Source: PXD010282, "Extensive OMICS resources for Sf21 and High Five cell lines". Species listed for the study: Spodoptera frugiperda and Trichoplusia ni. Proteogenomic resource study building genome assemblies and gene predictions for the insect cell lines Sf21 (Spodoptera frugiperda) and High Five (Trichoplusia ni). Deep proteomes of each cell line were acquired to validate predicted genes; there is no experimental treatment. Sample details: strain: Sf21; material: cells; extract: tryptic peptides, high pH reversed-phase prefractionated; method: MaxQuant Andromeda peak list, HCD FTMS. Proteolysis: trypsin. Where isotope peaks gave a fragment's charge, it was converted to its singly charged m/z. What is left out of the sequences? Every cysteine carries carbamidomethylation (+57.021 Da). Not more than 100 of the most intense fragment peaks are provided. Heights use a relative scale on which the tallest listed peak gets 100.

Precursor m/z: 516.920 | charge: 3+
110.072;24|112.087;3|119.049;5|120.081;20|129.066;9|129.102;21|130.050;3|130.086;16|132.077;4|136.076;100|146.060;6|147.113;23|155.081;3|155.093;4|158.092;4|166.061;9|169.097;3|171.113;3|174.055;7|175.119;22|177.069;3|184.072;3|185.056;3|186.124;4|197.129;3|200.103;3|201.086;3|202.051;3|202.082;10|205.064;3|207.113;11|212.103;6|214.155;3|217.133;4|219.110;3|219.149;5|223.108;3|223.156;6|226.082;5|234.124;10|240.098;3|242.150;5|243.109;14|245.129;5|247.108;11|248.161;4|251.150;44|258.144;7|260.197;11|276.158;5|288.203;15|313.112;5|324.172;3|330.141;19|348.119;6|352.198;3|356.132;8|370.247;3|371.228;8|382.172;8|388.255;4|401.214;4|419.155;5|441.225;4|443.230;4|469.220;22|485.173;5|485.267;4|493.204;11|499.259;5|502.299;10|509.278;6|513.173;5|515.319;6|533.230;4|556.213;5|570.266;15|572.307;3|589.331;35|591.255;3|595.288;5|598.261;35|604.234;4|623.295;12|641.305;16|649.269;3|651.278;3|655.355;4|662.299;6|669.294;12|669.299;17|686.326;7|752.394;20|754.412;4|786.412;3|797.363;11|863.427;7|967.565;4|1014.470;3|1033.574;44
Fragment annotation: 136.076 = Imm-Y, 251.150 = b2, 598.261 = b4, 589.331 = y5, 110.072 = Imm-H, 147.113 = y1, 469.220 = b3, 129.102 = y1-H2O, 752.394 = y6, 330.141 = int. SNQ, 669.299 = b5, 130.086 = y1-NH3, 641.305 = a5, 570.266 = a4, 243.109 = int. NQ, 260.197 = y2, 797.363 = b6, 493.204 = int. QYSN, 502.299 = y4, 202.082 = int. SN, 371.228 = y3-NH3, 863.427 = y7-NH3, 348.119 = int. W[Dioxidation]E, 223.156 = a2, 556.213 = int. HW[Dioxidation]EA, 419.155 = int. W[Dioxidation]EA, 242.150 = int. QI, 388.255 = y3, 485.267 = y4-NH3, 441.225 = a3, 370.247 = y3-H2O, 214.155 = int. QI-CO, 200.103 = int. AQ, 201.086 = int. EA, 572.307 = y5-NH3, 184.072 = int. SN-H2O
Proposed sequence: LHW[Dioxidation]EAQYSNQIK
Probability correct: 0.90
Other contenders: none in contention
Chemical formula: C69H101N19O22; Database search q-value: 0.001; Protein: E1 ubiquitin-activating enzyme (LOC118269427, A0A2H1X2R9); Residues: 700-711; Species: Spodoptera frugiperda